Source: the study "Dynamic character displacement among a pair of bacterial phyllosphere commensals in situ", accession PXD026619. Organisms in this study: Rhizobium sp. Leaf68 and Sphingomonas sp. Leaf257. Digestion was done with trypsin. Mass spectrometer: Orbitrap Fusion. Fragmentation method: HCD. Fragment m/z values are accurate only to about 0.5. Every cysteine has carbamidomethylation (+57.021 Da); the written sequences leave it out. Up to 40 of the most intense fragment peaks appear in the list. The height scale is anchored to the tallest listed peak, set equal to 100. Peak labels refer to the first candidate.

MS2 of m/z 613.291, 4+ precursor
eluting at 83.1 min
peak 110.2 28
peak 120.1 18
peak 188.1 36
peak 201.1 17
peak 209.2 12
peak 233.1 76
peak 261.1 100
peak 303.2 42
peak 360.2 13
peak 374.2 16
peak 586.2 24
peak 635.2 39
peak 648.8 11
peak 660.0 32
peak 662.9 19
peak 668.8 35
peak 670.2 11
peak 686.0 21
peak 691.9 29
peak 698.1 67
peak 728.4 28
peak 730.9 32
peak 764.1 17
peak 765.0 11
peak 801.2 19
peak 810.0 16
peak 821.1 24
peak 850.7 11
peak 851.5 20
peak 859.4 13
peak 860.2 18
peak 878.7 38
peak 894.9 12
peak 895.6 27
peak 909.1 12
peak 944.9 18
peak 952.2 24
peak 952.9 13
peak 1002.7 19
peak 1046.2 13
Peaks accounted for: 110.2 is immonium H; 120.1 is immonium F; 188.1 is y3++; 233.1 is a2+; 261.1 is b2+; 303.2 is y2+; 360.2 is b3+; 374.2 is y3+; 586.2 is y16+++; 635.2 is y17+++; 660.0 is y12++; 668.8 is y18+++; 698.1 is y19+++; 728.4 is y13++; 730.9 is y20+++; 764.1 is y14++; 821.1 is y15++; 878.7 is y16++; 952.2 is y17++; 1002.7 is y18++; 1046.2 is y19++
Putative peptide: MEVSTFDNAHSFRPMAGVVAHF
Confidence: confident
Formula: C109H160N30O31S2 | Source protein: Opacity protein (N4G62_08545, A0ABU5LQ67) | Precursor neutral mass: 2449.135 Da | Order not fixed by the main ion series: M1-E2, S11-V19, H21-F22